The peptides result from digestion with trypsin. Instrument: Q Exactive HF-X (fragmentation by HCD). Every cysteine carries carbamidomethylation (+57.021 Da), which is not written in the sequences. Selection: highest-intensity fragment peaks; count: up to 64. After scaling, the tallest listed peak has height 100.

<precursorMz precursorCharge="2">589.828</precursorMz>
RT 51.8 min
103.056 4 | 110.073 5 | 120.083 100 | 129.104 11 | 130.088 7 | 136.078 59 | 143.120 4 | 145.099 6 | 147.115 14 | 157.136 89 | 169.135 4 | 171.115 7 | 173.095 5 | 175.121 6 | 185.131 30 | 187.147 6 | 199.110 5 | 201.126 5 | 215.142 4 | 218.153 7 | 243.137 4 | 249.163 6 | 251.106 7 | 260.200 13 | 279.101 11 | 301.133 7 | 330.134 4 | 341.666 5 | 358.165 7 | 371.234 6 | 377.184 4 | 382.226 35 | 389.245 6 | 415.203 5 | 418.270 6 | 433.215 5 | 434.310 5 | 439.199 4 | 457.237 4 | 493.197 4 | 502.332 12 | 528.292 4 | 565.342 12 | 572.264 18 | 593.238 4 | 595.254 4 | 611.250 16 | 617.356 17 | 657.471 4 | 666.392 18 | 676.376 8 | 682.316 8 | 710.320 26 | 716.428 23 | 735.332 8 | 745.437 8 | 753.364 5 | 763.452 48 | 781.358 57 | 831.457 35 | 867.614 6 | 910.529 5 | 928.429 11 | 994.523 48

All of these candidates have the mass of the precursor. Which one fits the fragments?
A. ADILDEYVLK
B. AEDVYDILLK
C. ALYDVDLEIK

It is C, ALYDVDLEIK. The counts of b and y ions that match are 2 for A, 2 for B and 9 for C.

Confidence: high, 99%
Labelled peaks: y1 147.115; y2 260.200; y3 389.245; y4 502.332; y5 617.356; y6 716.428; y7 831.457; y8 994.523; b2 185.131; y1-H2O 129.104; y1-NH3 130.088; y3-H2O 371.234; a2 157.136; internal DVD 330.134; internal DLE 358.165; internal VDLE 457.237; internal YDVD 493.197; imm(Y) 136.078